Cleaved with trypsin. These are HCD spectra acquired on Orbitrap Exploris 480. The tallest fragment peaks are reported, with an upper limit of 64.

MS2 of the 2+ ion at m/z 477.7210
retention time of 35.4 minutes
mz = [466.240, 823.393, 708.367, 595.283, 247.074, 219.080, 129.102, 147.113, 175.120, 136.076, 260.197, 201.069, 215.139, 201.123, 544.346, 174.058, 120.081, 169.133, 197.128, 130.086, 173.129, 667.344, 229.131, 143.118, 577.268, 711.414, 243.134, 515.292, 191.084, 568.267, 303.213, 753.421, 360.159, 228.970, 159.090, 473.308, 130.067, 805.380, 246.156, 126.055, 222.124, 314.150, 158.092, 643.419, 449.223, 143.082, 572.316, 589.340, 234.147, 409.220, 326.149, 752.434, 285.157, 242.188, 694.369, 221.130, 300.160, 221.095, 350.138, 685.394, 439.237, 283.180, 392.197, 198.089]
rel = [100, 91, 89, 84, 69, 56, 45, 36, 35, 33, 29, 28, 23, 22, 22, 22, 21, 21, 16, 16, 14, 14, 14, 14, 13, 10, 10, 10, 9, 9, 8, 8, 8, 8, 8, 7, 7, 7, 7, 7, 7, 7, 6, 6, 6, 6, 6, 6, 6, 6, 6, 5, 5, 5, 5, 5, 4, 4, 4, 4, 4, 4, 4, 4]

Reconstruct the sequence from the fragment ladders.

Precursor: m/z 477.7210; charge: 2+; neutral mass: 953.427 Da.

Take water plus a proton (19.018) as the start and read the y series from the C-terminus:
y1 175.120: +156.102 = R
y2 246.156: +71.036 = A
y3 409.220: +163.064 = Y
y4 466.240: +57.020 = G
y5 595.283: +129.043 = E
y6 708.367: +113.084 = L/I
y7 823.393: +115.026 = D
Difference between MH+ and the last y ion: 131.04 = M

b series read N-terminus first; origin at a proton (1.007):
b2 247.074: +246.067 = perhaps D + M (order unknown)
b3 360.159: +113.085 = L/I

With a calculated mass of 953.428 Da, MDLEGYAR is the matched peptide. Note that the steps do not separate L from I.

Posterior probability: 99%
Ion assignments: 175.120 is y1; 246.156 is y2; 409.220 is y3; 466.240 is y4; 595.283 is y5; 708.367 is y6; 823.393 is y7; 247.074 is b2; 360.159 is b3; 158.092 is y1-NH3; 229.131 is y2-NH3; 392.197 is y3-NH3; 577.268 is y5-H2O; 805.380 is y7-H2O; 219.080 is a2; 215.139 is int. LE-CO; 243.134 is int. LE; 136.076 is imm Y